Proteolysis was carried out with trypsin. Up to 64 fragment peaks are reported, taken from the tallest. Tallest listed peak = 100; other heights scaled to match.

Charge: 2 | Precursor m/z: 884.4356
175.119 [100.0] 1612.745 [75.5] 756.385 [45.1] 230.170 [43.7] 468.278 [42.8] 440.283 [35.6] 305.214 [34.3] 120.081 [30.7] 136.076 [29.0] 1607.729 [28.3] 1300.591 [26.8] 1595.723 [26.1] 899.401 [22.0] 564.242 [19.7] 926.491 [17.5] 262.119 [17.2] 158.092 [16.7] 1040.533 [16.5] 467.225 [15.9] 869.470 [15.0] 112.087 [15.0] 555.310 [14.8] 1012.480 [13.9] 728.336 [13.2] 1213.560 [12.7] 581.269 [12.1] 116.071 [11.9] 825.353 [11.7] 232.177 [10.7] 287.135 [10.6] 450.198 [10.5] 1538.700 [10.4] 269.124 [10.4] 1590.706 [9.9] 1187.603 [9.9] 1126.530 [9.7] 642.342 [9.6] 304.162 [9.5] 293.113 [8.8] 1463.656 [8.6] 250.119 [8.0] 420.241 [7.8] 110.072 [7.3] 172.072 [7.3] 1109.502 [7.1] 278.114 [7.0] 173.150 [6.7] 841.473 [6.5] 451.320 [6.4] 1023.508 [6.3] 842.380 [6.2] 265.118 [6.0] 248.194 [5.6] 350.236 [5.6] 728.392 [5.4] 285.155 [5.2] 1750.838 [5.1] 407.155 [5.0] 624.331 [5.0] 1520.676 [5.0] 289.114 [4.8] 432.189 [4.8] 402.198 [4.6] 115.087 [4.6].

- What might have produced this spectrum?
  #1 (+304.21)-YSSNLGNFNYER (99%)

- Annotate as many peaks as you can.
  immonium R-NH3 at 112.087, immonium F at 120.081, immonium Y at 136.076, y1-NH3 at 158.092, int(GN) at 172.072, y1 at 175.119, int(NY-CO) at 250.119, int(NF) at 262.119, int(YE-CO) at 265.118, int(NY) at 278.114, int(NLG) at 285.155, y2-NH3 at 287.135, int(SSN) at 289.114, int(YE) at 293.113, y2 at 304.162, intact tag at 305.214, int(SSNL) at 402.198, int(NYE) at 407.155, a1 at 440.283, y3 at 467.225, b1 at 468.278, b2 at 555.310, y4-NH3 at 564.242, y4 at 581.269, b3-H2O at 624.331, b3 at 642.342, y5 at 728.336, a4 at 728.392, b4 at 756.385, y6-NH3 at 825.353, a5 at 841.473, y6 at 842.380, b5 at 869.470, y7 at 899.401, b6 at 926.491, y8 at 1012.480, b7-NH3 at 1023.508, b7 at 1040.533, y9-NH3 at 1109.502, y9 at 1126.530, b8 at 1187.603, y10 at 1213.560, y11 at 1300.591

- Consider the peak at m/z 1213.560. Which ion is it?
  That's y10 at m/z 1213.560, in other words the last 10 residues (SNLGNFNYER), charge 1+.

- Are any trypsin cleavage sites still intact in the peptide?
  Missed cleavages: none.

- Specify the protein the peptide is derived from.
  Isoform 2 of Apoptosis inhibitor 5 (API5, Q9BZZ5-2), residues 488 to 499; the same sequence is also encoded elsewhere (other genes: 1).

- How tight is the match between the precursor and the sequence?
  Error in ppm: +1.0 (calculated m/z 884.4347).